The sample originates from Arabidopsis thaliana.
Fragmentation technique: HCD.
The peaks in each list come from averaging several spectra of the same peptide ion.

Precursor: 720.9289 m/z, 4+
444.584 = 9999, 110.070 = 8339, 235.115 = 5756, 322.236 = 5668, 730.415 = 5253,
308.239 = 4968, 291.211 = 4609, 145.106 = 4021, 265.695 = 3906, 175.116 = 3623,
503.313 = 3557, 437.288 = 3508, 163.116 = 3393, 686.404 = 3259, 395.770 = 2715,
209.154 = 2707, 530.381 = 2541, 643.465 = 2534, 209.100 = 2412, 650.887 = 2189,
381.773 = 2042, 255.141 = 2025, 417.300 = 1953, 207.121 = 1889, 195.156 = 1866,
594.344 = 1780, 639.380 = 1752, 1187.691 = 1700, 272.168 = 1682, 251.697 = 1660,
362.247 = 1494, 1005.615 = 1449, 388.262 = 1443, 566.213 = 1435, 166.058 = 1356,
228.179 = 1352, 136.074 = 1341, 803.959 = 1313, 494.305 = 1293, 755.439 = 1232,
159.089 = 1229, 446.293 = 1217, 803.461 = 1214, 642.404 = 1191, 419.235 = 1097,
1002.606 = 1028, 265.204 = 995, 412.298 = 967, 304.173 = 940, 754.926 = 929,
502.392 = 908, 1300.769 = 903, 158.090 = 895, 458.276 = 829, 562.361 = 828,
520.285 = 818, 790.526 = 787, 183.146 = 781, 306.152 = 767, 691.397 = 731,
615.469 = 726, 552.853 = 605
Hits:
1. [+144.1021]-K[+144.1021]IIFTNVGNPHALGQK[+144.1021]PLTFPR, probability 0.99
Mods: an iTRAQ 4-plex tag on the N-terminus, an iTRAQ 4-plex tag on K1 and an iTRAQ 4-plex tag on K16; Share of listed intensity explained: 66%; Cleavages seen: 18 of 21; Order taken from the database: G8-N9, G14-Q15, P17-L18
Explained peaks:
110.070	H immonium
145.106	whole tag
158.090	y1-NH3
175.116	y1
207.121	int. PH-CO
209.100	int. HA
209.154	b1++
235.115	int. PH
255.141	y2-NH3
265.695	b2++
272.168	y2
306.152	int. PHA
322.236	b3++
395.770	b4++
417.300	b1
419.235	y3
437.288	b5-H2O++
446.293	b5++
458.276	int. GQK[+144.1021]
494.305	b6-H2O++
502.392	a2
503.313	b6++
520.285	y4
530.381	b2
552.853	b7++
594.344	y9++
615.469	a3
643.465	b3
650.887	y10++
686.404	y11++
730.415	y6
754.926	y12++
755.439	b11++
790.526	b4
803.461	y13++
803.959	y13++ iso1
1002.606	y7
1005.615	b6
1187.691	y9
1300.769	y10